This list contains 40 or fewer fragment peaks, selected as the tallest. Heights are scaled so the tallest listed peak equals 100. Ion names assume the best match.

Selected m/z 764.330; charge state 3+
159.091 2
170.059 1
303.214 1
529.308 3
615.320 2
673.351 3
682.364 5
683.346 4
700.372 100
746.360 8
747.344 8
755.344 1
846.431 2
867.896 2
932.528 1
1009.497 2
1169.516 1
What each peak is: 529.308 = y4; 867.896 = y14^2+; 159.091 = imm W; 846.431 = y7; 1009.497 = y8; 755.344 = y12^2+; 303.214 = y2; 1169.516 = y9
Peptide call: NPDN[Deamidated]DPQGPWC[Carbamidomethyl]YTTDPEKR
Chance of being right: 35%
Lower-ranked matches: NPDNDPQGPWC[Carbamidomethyl]YTTDPEKR picked at isotope +1, probability 30%; N[Deamidated]PDNDPQGPWC[Carbamidomethyl]YTTDPEKR, probability 25%
Species: Homo sapiens

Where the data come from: Biological source: Homo sapiens. Sample conditions: material: serum antibodies; extract: desmoglein affinity-purified (bound) fraction; method: LC-MS/MS, Q Exactive Plus. The protein sample was treated with trypsin for digestion. These are HCD spectra.